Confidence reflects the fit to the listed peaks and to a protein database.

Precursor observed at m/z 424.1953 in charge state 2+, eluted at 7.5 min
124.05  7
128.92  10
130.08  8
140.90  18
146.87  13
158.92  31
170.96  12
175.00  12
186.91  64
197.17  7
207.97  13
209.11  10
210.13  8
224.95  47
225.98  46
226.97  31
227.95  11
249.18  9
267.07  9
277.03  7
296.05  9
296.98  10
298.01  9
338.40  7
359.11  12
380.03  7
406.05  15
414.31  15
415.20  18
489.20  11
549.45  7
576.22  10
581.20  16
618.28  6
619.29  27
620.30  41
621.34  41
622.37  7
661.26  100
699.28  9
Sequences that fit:
1. GEGDAEAAK, 0.85
Mods: none
Molecular formula: C33H54N10O16
Precursor mass error: +4.9 ppm
Intensity explained: 31%
Protein match: Modulator of FtsH protease HflC (hflC, P0ABC5)
Location: 273-281
Observed mass: 846.376 Da
Order not fixed by the main ion series: G1-E2, G3-D4, A5-K9
Explained peaks:
* 158.92 = a2
* 186.91 = b2
* 359.11 = b4
* 415.20 = parent-H2O^2
* 489.20 = y5
* 661.26 = y7

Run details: The sample comes from Escherichia coli. The study compares the proteome of Escherichia coli in exponential growth in LB with cells that were suddenly shifted to carbon-free M9 salts for 4 hours. Each condition has two biological replicates, analysed label-free. Sample conditions: material: cells. The proteins were cleaved with trypsin. Fragmentation by CID; spectra measured on LTQ Orbitrap Elite. Fragment tolerance: 0.5 m/z.